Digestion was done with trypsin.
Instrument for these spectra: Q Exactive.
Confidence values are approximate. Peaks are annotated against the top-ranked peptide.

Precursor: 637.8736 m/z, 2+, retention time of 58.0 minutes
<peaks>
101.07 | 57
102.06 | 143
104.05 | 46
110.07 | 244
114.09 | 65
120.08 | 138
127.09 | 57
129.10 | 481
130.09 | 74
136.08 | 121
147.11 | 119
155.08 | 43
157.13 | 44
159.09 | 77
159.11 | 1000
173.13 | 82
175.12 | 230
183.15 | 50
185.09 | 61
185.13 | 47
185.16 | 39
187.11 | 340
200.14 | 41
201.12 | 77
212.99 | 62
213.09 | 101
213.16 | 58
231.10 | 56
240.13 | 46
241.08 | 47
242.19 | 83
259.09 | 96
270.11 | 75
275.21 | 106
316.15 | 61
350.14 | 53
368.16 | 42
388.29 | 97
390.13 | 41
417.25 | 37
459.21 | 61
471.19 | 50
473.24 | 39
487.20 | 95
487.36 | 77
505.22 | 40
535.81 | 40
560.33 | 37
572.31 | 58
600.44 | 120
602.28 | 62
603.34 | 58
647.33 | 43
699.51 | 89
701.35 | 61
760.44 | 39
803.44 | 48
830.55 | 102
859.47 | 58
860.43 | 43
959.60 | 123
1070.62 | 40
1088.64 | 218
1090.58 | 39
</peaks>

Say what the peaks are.
y1 147.11, y2 275.21, y3 388.29, y4 487.36, y5 600.44, y6 699.51, y7 830.55, y8 959.60, y9 1088.64, b2 187.11, b3 316.15, y1-H2O 129.10, y1-NH3 130.09, y9-H2O 1070.62, y9-H2O^2 535.81, a2 159.11, int(VL-CO) 185.16, int(VL) 213.16, int(EE-H2O) 241.08, int(LK) 242.19, int(EE) 259.09, int(EEM) 390.13, int(EMVL) 473.24, E immonium 102.06, M immonium 104.05

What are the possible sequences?
SVEEMVLVLKK, firm, 99%

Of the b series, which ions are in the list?
b2 and b3.

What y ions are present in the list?
y1, y2, y3, y4, y5, y6, y7, y8 and y9.

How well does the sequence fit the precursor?
Since the calculated m/z is 637.8731, the error works out to +0.9 ppm.

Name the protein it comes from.
Coatomer subunit beta (DPMN_050297, A0A9D4HM55), residues 395 to 405.